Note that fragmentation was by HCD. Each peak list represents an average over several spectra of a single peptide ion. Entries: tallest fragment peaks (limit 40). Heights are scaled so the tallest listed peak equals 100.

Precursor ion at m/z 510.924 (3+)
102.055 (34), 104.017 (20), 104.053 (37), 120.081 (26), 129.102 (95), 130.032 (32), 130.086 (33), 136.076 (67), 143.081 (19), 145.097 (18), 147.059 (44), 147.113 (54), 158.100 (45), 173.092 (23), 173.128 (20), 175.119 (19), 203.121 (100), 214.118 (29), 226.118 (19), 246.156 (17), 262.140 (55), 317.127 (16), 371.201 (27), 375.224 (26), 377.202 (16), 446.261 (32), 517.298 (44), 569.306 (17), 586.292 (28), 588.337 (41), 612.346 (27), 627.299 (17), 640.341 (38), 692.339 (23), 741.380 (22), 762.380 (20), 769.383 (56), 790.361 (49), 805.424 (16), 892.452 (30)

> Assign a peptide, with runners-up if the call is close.
VDRPTAEC(pam)AAALDK 99%

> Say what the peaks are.
y1 (147.11); y2 (262.14); y3 (375.22); y4 (446.26); y5 (517.30); y6 (588.34); y7 (762.38); b3 (371.20); b5 (569.31); b6 (640.34); b7 (769.38); y1-H2O (129.10); y1-NH3 (130.09); b4-NH3²⁺ (226.12); a6 (612.35); a7 (741.38); int(AAA) (214.12); int(C(pam)AA) (317.13); imm E (102.06)

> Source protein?
Uncharacterized lipoprotein YedD (yedD, P31063), residues 116 to 129.

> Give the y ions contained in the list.
y1, y2, y3, y4, y5, y6 and y7.

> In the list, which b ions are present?
b3, b5, b6 and b7.

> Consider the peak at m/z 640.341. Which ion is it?
The peak at m/z 640.341 is assigned to b6, which represents the first 6 residues (VDRPTA), charge 1+.